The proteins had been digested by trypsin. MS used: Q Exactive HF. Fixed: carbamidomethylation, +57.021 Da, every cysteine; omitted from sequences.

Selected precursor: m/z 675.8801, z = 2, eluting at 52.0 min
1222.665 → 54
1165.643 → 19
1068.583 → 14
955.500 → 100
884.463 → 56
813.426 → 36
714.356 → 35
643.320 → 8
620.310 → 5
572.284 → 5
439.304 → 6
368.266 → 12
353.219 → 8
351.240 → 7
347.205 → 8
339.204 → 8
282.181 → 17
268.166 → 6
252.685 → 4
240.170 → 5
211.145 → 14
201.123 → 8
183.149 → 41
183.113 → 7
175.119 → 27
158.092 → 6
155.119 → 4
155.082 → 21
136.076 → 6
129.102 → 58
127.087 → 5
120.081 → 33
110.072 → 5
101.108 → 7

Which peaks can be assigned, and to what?
175.119 (y(1)) | 572.284 (y(4)) | 643.320 (y(5)) | 714.356 (y(6)) | 813.426 (y(7)) | 884.463 (y(8)) | 955.500 (y(9)) | 1068.583 (y(10)) | 1165.643 (y(11)) | 1222.665 (y(12)) | 158.092 (y(1)-NH3) | 101.108 (a(1)) | 127.087 (int(GP-CO)) | 155.082 (int(GP)) | 183.149 (int(PI-CO)) | 211.145 (int(PI)) | 268.166 (int(GPI)) | 282.181 (int(PIA)) | 339.204 (int(GPIA)) | 353.219 (int(PIAA)) | 120.081 (imm(F)) | 136.076 (imm(Y))

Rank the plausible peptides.
KGPIAAVAAFSYR
P(correct): 99%
Alternatives: none

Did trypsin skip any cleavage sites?
The enzyme failed to cut after K1, giving a count of 1.

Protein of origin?
3,4-dihydroxyphenylacetate 2,3-dioxygenase (hpaD, A0ACD4B909, Microbacterium maritypicum), residues 91 to 103.